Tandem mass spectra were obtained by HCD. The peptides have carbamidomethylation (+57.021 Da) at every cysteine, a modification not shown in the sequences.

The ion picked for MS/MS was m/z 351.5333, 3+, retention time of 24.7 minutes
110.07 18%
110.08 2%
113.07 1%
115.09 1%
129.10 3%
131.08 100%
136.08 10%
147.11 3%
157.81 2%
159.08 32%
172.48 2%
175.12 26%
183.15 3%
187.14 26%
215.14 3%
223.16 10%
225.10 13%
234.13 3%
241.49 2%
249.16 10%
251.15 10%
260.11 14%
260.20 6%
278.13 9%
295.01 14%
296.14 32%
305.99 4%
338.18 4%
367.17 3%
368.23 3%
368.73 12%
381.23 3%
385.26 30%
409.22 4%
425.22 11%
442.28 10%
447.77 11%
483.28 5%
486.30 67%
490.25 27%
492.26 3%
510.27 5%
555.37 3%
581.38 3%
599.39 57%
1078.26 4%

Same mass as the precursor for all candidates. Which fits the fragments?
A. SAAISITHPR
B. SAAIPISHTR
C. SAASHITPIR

Pick C, SAASHITPIR. In terms of matched b and y ions, the counts are 5 for A, 4 for B and 8 for C.

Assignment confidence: 0.99
Ions assigned: 175.12 [y1]; 385.26 [y3]; 486.30 [y4]; 599.39 [y5]; 368.73 [y6++]; 447.77 [y8++]; 483.28 [y9++]; 159.08 [b2]; 368.23 [y3-NH3]; 581.38 [y5-H2O]; 131.08 [a2]; 187.14 [int IT-CO]; 215.14 [int IT]; 223.16 [int HI-CO]; 225.10 [int SH]; 251.15 [int HI]; 278.13 [int ASH-H2O]; 296.14 [int ASH]; 338.18 [int SHI]; 367.17 [int AASH]; 409.22 [int ASHI]; 110.07 [immonium H]